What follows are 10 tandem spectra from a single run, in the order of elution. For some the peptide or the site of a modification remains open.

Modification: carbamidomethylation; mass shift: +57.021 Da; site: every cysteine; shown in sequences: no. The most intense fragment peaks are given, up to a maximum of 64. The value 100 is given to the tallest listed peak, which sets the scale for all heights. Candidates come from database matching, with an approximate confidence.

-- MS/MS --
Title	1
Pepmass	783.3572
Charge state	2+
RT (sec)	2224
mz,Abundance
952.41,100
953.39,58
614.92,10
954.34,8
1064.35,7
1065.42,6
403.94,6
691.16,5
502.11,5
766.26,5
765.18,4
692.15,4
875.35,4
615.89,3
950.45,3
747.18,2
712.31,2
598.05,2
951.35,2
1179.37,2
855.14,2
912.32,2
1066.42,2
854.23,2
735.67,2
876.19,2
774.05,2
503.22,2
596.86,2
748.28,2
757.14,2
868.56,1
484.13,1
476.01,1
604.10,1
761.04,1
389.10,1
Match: IGDTDPLYSQEGDR (prob. 0.90)
Backbone bonds with an ion: 3 of 13
Peak assignments:
1064.35,y9
1065.42,y9 iso1
691.16,y6
502.11,b5
875.35,b8
950.45,y8-NH3
712.31,b7
951.35,y8-NH3 iso1
876.19,b8 iso1
503.22,b5 iso1

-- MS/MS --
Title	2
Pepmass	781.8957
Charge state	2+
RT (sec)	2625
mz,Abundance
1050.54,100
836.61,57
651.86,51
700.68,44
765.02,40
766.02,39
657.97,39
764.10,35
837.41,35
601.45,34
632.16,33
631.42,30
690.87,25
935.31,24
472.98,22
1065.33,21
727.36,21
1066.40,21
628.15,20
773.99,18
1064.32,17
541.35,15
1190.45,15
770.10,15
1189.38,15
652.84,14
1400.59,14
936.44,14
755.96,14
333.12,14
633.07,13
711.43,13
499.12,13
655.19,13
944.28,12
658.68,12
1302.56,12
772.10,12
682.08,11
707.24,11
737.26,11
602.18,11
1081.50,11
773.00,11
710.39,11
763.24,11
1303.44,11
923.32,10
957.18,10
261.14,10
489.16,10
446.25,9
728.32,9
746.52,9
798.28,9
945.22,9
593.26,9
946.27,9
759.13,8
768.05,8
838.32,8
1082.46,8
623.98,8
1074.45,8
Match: FITHEVAFEDINK (prob. 0.99)
Backbone bonds with an ion: 7 of 12
Peak assignments:
836.61,y7
651.86,y11^2 or b11^2
765.02,y6
837.41,y7 iso1
601.45,y10^2
935.31,y8
727.36,b6
628.15,b5
1064.32,y9
1189.38,b10
936.44,y8 iso1
499.12,b4
1302.56,y11 or b11
261.14,y2 or b2
489.16,y4
728.32,b6 iso1
798.28,b7
1074.45,b9

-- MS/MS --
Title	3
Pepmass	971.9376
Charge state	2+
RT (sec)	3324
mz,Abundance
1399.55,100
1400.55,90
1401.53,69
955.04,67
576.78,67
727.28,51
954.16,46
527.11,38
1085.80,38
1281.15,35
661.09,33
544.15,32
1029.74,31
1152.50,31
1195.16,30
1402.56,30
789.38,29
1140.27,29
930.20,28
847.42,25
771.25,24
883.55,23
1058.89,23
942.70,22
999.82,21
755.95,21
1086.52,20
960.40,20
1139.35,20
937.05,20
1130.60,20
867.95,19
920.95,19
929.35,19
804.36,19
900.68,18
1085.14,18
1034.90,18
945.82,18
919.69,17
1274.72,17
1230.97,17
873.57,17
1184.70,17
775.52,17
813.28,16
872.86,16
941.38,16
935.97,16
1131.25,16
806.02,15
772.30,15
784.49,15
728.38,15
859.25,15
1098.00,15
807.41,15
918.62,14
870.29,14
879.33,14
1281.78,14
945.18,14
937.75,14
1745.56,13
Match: CGVNIPYPISM[+15.9949]SVDCSK (prob. 0.60)
Peak assignments:
1399.55,y12
1400.55,y12 iso1
527.11,b5-NH3
544.15,b5
1139.35,y10
929.35,y8
804.36,b7

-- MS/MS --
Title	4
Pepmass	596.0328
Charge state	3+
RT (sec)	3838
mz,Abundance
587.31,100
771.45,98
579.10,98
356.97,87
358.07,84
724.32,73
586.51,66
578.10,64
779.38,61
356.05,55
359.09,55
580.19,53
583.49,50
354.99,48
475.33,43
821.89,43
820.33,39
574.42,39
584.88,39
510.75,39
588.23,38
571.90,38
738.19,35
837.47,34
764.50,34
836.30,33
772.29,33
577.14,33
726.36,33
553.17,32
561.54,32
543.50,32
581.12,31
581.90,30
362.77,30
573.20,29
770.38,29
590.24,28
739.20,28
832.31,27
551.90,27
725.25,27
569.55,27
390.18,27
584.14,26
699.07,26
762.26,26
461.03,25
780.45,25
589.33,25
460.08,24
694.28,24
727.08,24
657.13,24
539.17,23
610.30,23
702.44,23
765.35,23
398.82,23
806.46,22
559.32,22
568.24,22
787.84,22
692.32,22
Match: LRLPTVVGILHNAINR (prob. 0.99)
Backbone bonds with an ion: 6 of 15
Peak assignments:
587.31,y5
724.32,y6
779.38,b7
475.33,b9^2
588.23,y5 iso1
837.47,y7
362.77,y6^2
590.24,prec-H2O^3
725.25,y6 iso1
780.45,b7 iso1
702.44,y13^2
806.46,b15^2

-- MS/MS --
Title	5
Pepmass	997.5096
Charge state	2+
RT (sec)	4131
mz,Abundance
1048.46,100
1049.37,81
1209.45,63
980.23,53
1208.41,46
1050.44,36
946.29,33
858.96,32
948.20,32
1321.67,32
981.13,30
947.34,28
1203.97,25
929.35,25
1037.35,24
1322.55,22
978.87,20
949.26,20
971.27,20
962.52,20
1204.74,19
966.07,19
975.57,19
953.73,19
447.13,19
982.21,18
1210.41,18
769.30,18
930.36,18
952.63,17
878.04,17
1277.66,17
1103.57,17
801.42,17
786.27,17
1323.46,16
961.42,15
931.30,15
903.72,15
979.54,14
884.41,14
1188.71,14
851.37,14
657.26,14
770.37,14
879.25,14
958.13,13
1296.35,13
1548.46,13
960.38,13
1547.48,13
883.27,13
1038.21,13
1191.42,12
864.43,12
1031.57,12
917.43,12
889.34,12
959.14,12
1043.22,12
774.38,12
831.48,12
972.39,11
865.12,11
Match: VQIANFLCPGNYAVSGGVK (prob. 0.90)
Backbone bonds with an ion: 5 of 18
Peak assignments:
1048.46,y11
1049.37,y11 iso1
1208.41,y12
946.29,b8
948.20,y18^2
1321.67,y13
929.35,b8-NH3
1322.55,y13 iso1
447.13,y5
769.30,b7-NH3
930.36,b8-NH3 iso1
786.27,b7
1548.46,b14 iso1
1547.48,b14
1191.42,y12-NH3

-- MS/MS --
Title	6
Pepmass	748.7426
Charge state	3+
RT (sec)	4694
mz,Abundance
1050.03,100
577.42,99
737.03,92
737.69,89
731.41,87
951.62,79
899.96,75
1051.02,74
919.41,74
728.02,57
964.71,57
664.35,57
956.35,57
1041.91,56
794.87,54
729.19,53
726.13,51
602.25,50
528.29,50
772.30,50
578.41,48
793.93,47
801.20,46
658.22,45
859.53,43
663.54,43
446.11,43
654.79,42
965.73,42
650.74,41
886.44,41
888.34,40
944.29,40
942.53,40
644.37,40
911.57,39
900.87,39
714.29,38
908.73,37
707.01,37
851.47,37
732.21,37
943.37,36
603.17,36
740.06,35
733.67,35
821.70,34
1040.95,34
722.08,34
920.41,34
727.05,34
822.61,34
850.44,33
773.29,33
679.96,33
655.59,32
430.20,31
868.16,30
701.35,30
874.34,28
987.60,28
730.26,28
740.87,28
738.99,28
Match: AAVTPAFSAQFPGLNGLGVSLAR (prob. 0.90)
Backbone bonds with an ion: 9 of 22
Peak assignments:
577.42,y12^2
737.03,b15^2
951.62,y19^2
899.96,b19^2
602.25,y6
772.30,y8
793.93,y16^2
658.22,b7
446.11,y4
650.74,y13^2
886.44,y9
944.29,b10
850.44,b18^2
679.96,b14^2

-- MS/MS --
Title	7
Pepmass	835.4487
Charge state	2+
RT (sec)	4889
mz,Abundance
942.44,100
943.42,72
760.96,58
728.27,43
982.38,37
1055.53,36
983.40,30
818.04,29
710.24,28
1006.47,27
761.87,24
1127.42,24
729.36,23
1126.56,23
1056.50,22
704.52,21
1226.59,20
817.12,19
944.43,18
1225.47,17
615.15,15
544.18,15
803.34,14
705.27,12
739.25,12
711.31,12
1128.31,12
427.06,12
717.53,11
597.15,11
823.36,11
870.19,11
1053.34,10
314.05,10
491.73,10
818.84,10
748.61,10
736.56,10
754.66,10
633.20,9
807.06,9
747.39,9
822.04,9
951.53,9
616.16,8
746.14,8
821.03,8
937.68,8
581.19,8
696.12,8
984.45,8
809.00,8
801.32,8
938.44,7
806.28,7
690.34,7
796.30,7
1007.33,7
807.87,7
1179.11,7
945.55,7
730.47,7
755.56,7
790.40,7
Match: DESIVALPVDELIEK (prob. 0.90)
Backbone bonds with an ion: 3 of 14
Peak assignments:
942.44,y8
943.42,y8 iso1
728.27,b7
1055.53,y9
710.24,b7-H2O
729.36,b7 iso1
1126.56,y10
1056.50,y9 iso1
615.15,b6
544.18,b5
711.31,b7-H2O iso1
427.06,b4-H2O
597.15,b6-H2O
314.05,b3-H2O

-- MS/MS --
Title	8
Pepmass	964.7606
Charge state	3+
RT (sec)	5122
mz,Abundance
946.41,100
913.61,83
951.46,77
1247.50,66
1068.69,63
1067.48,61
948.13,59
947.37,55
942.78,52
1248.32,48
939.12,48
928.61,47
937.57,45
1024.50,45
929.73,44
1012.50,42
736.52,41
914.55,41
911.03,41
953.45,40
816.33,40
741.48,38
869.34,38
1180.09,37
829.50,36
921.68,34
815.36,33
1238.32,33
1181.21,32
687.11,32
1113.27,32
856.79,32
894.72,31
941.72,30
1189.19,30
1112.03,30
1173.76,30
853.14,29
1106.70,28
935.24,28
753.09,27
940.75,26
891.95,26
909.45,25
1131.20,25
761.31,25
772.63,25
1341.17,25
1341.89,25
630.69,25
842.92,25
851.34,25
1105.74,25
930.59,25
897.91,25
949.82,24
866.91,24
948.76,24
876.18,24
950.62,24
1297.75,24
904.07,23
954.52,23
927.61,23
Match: DLSSLSCAQCLNTAIQNFQDFCSGR (prob. 0.60)
Peak assignments:
939.12,b17^2
1012.50,b18^2
741.48,y6
869.34,y7
829.50,y14^2
1189.19,y20^2
761.31,b14^2
772.63,y13^2
851.34,y7-H2O

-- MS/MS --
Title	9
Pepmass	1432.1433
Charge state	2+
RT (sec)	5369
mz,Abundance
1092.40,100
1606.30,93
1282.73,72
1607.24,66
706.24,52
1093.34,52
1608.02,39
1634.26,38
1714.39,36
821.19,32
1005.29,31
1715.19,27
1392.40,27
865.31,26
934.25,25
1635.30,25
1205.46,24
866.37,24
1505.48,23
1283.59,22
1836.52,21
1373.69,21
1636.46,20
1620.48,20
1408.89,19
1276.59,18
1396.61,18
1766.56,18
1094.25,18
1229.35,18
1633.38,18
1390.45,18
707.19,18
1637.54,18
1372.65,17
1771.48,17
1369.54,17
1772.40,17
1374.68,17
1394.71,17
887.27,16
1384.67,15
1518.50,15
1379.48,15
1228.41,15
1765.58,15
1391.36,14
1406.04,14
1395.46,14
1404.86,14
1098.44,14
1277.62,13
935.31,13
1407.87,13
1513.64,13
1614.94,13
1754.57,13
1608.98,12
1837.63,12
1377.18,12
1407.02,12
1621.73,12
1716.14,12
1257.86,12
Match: GFGFVTMASEAEMNDAISALDGQTMGGR (prob. 0.90)
Backbone bonds with an ion: 10 of 27
Peak assignments:
1092.40,y11
706.24,y7
1093.34,y11 iso1
821.19,y8
1005.29,y10
934.25,y9
1205.46,y12
1505.48,y15
1836.52,y18
1276.59,y13
1766.56,y17 iso1
707.19,y7 iso1
1771.48,b17
1772.40,b17 iso1
1765.58,y17
1098.44,b11
1277.62,y13 iso1
935.31,y9 iso1
1754.57,b17-NH3
1837.63,y18 iso1

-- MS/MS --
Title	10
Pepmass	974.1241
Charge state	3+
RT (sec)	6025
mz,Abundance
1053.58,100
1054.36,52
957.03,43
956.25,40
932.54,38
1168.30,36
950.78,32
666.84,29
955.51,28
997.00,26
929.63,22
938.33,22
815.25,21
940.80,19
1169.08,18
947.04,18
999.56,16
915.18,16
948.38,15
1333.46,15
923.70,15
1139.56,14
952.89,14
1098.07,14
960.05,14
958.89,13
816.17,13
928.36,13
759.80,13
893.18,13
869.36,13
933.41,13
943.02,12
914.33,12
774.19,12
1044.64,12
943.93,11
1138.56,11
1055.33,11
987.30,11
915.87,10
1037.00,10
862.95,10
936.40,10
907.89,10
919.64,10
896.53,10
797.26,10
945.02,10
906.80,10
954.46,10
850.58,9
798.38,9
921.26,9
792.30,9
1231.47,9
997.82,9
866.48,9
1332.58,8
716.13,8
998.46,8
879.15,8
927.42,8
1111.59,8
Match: TEDLWAVLEEESGEPVQELMNSWTK (prob. 0.90)
Backbone bonds with an ion: 8 of 24
Peak assignments:
1053.58,y18^2
957.03,b17^2
932.54,y16^2
997.00,y17^2
815.25,b7
816.17,b7 iso1
928.36,b8
759.80,y13^2
893.18,b16^2
1138.56,y20^2
1332.58,y11

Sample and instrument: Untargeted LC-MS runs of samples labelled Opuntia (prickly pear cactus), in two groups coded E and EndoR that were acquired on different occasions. enzyme=trypsin. Ions fragmented via CID. Expect fragment mass errors of up to 0.5 m/z.